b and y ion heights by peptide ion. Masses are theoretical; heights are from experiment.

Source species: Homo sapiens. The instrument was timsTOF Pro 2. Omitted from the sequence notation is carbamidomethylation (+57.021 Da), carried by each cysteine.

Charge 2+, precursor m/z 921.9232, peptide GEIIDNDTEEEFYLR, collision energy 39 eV
288.203 59 y2
300.155 100 b3
413.239 71 b4
451.266 63 y3
528.266 13 b5
598.335 64 y4
642.309 13 b6
727.377 58 y5
757.336 94 b7
856.420 28 y6
1086.510 13 y8
1201.537 14 y9
1315.580 37 y10
1430.607 14 y11

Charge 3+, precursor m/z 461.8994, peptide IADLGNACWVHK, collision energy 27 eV
284.172 60 y2
285.163 48 y4^2+
300.155 47 b3
383.240 51 y3
400.697 48 y6^2+
413.239 34 b4
470.261 64 b5
486.229 69 y8^2+
542.771 81 y9^2+
569.319 12 y4
584.304 38 b6
600.285 100 y10^2+
729.350 48 y5
800.387 39 y6
914.430 26 y7
971.452 28 y8

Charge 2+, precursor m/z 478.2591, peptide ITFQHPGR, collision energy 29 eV
329.193 91 y3
466.252 74 y4
490.266 19 b4
594.311 78 y5
627.325 81 b5
741.379 66 y6
842.427 100 y7

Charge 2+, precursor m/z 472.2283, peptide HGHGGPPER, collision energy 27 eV
332.147 100 b3
389.168 84 b4
446.189 26 b5
498.267 56 y4
555.289 65 y5
612.310 88 y6
749.369 23 y7
769.338 56 b8
806.390 72 y8

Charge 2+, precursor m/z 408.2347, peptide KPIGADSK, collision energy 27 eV
234.145 50 y2
339.239 78 b3
349.172 38 y3
396.261 16 b4
420.209 32 y4
477.230 82 y5
582.325 53 b6
590.314 61 y6
669.357 69 b7
687.367 100 y7